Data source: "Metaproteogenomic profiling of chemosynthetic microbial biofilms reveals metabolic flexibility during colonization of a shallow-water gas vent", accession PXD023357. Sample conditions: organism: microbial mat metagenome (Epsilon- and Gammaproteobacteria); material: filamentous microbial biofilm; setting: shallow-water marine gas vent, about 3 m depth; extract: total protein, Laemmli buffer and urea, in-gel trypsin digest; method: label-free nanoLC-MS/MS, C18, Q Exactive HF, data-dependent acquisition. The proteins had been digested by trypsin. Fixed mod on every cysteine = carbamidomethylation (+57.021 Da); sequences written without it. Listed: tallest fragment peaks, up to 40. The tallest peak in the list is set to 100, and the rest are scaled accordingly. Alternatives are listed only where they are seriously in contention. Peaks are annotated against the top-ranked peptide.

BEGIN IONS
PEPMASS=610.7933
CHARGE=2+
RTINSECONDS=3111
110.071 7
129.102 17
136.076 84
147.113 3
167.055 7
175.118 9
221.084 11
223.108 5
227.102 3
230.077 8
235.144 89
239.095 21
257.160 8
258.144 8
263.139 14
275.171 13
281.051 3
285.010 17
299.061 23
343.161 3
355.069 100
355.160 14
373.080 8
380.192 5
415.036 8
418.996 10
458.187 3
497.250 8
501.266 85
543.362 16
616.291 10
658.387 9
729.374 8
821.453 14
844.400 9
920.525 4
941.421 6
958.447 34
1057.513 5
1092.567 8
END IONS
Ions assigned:
147.113 → y_1 +K
275.171 → y_2 +Q
501.266 → y_4 +PE
616.291 → y_5 +D
729.374 → y_6 +L
844.400 → y_7 +D
958.447 → y_8 +N
1057.513 → y_9 +V
263.139 → b_2 +YV
129.102 → y_1-H2O
257.160 → y_2-H2O
258.144 → y_2-NH3
941.421 → y_8-NH3
235.144 → a_2
227.102 → internal-PE
230.077 → internal-ND
343.161 → internal-NDL
355.160 → internal-PEQ
458.187 → internal-NDLD
136.076 → imm(Y)
Ranking:
#1 YVNDLDPEQK - firm, 99%
PTMs: none; Elemental formula: C53H81N13O20; Theoretical neutral mass: 1219.5721 Da; Bond coverage: 8 of 9